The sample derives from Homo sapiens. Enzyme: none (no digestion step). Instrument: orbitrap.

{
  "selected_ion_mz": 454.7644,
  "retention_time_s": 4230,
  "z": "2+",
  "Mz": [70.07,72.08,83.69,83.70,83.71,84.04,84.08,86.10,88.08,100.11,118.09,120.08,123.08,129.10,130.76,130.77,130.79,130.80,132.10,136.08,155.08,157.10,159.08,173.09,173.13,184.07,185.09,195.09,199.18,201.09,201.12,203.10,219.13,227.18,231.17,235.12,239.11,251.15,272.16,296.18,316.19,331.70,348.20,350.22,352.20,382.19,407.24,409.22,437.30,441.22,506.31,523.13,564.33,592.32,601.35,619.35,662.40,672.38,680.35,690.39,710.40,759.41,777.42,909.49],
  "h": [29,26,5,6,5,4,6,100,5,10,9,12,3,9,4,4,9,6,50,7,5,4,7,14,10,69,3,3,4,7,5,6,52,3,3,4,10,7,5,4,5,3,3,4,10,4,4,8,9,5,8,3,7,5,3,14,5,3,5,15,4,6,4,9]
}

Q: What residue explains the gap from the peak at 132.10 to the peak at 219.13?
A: The gap equals 87.03 and corresponds to serine (S), which has a residue mass of 87.03.

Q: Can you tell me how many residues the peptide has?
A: 9 residues.

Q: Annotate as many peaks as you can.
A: 70.07 is imm P, 86.10 is imm L/I, 132.10 is y_1, 155.08 is int. GP, 159.08 is int. AS, 201.12 is y_2-H2O, 219.13 is y_2, 239.11 is b_2, 251.15 is int. HL, 272.16 is y_3-H2O, 352.20 is b_3, 409.22 is b_4, 601.35 is b_6-H2O, 619.35 is b_6, 662.40 is a_7, 672.38 is b_7-H2O, 690.39 is b_7, 759.41 is b_8-H2O, 777.42 is b_8

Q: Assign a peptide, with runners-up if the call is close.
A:
  THLGPLASL, probability 99%